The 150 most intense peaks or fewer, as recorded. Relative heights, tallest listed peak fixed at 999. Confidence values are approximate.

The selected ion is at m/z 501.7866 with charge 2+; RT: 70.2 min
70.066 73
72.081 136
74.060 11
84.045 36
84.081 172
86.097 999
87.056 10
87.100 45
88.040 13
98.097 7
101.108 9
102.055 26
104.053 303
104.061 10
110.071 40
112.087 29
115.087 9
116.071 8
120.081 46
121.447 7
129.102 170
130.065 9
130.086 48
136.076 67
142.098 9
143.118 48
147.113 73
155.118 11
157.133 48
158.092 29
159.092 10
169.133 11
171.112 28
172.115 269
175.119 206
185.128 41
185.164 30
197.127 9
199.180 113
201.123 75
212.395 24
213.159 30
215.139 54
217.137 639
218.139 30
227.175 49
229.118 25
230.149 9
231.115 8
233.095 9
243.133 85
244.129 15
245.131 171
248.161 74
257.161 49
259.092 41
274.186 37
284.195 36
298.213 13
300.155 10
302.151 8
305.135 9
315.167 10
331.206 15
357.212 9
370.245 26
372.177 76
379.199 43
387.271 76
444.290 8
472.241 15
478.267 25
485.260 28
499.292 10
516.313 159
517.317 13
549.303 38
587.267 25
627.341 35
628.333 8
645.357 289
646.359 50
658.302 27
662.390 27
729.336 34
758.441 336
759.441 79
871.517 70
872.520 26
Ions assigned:
175.119 y1
274.186 y2
387.271 y3
516.313 y4
645.357 y5
758.441 y6
871.517 y7
245.131 b2
158.092 y1-17
257.161 y2-17
370.245 y3-17
499.292 y4-17
627.341 y5-18
628.333 y5-17
217.137 a2
185.164 internal LV-28
199.180 internal LI-28
213.159 internal LV
215.139 internal IE-28
227.175 internal LI
243.133 internal IE
259.092 internal EE
372.177 internal IEE
485.260 internal LIEE
72.081 immonium V
84.045 immonium E-18
86.097 immonium L/I
102.055 immonium E
104.053 immonium M
112.087 immonium R-17
87.100 immonium L/I M+1
218.139 a2 M+1
517.317 y4 M+1
646.359 y5 M+1
759.441 y6 M+1
872.520 y7 M+1
Leading candidate: MLIEELVR [0.99]
Modified residues: none; Chemical formula: C44H79N11O13S; Error: +0.7 ppm; Bond coverage: 7 of 7; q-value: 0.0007; Neutral mass: 1001.559 Da; Residues whose order the peaks leave open: none

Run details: Organism: Hyphomicrobium sp. MC8b. Sample details: strain: MC8b; material: cells; medium: mineral minimal medium; time: exponential phase; genome: PRJEB40967. Enzyme: trypsin. Mass spectrometer used: Q Exactive HF.